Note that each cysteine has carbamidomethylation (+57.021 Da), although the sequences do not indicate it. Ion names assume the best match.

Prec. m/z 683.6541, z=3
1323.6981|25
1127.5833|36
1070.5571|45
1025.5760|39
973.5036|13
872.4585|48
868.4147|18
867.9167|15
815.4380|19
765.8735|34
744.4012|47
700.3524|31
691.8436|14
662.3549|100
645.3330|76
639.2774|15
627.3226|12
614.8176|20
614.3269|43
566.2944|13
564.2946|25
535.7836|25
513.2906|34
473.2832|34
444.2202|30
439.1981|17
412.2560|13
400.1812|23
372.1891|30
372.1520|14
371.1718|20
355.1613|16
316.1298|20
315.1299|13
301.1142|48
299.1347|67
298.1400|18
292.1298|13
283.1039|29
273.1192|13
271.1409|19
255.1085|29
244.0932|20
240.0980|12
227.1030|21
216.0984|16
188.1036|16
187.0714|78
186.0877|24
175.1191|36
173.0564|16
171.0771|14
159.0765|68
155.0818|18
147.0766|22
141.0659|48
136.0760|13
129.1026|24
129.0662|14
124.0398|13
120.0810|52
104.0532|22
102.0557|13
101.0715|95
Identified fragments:
473.2832: y4
645.3330: y6 +GD
744.4012: y7 +V
815.4380: y8 +A
872.4585: y9 +G
973.5036: y10 +T
1070.5571: y11 +P
535.7836: y11(2+)
1127.5833: y12 +G
564.2946: y12(2+)
614.8176: y13(2+) +T
700.3524: y15(2+) +GN
765.8735: y16(2+) +M
867.9167: y18(2+) +GF
187.0714: b2 +GE
315.1299: b3 +Q
372.1520: b4 +G
129.1026: y1-H2O
627.3226: y6-H2O
691.8436: y15-NH3(2+)
159.0765: a2
255.1085: internal-GNT-H2O
273.1192: internal-GNT
101.0715: Imm-Q
102.0557: Imm-E
104.0532: Imm-M
120.0810: Imm-F
868.4147: y18(2+) 13C
Interpretation: GEQGFMGNTGPTGAVGDRGP(ox)K
Estimated probability: 70%
Other contenders: nothing close

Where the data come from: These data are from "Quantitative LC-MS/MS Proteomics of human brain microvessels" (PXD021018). Organism of origin: Homo sapiens. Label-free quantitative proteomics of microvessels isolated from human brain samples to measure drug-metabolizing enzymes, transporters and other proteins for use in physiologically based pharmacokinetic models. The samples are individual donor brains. Protease for the digest: trypsin. Mass spectrometer Q Exactive HF, fragmentation HCD.